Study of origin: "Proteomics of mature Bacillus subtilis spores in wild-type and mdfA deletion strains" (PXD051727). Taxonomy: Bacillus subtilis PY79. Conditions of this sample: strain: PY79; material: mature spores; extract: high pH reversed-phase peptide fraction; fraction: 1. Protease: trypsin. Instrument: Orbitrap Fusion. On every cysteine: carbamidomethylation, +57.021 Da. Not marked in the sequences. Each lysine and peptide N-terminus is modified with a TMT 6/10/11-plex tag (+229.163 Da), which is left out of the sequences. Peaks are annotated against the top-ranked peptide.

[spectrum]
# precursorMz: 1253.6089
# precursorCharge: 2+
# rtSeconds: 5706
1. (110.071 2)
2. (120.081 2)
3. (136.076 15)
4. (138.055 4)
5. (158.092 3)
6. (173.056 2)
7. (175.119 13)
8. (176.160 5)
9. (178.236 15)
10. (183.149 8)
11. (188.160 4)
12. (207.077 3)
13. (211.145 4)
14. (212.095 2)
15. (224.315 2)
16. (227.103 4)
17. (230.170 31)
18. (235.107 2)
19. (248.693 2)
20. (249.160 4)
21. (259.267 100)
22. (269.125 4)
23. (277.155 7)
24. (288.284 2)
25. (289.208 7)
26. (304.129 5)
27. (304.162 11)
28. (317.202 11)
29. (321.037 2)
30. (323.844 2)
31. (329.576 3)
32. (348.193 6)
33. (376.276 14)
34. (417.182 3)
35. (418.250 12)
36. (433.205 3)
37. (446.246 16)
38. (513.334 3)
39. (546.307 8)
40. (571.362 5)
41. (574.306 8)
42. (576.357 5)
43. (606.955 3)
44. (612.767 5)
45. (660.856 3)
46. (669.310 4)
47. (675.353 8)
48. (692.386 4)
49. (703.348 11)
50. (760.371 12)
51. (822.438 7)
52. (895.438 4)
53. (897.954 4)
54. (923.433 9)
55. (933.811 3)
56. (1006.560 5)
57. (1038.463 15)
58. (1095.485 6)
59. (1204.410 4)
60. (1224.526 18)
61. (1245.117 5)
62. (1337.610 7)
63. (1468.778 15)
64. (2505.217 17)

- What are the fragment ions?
  175.119: y1
304.162: y2
433.205: y3
822.438: y6
1006.560: y8
1468.778: y12
317.202: b1
446.246: b2
574.306: b3
703.348: b4
760.371: b5
923.433: b6
1038.463: b7
1095.485: b8
1224.526: b9
1337.610: b10
158.092: y1-NH3
289.208: a1
418.250: a2
546.307: a3
675.353: a4
895.438: a6
173.056: int(DG)
235.107: int(YA)
249.160: int(LY-CO)
277.155: int(LY)
348.193: int(LYA)
136.076: imm Y
230.170: tag ion

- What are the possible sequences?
  SEQEGYDGELYAIYLLEER 99%

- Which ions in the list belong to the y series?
  y1, y2, y3, y6, y8 and y12.

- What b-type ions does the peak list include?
  b1, b2, b3, b4, b5, b6, b7, b8, b9 and b10.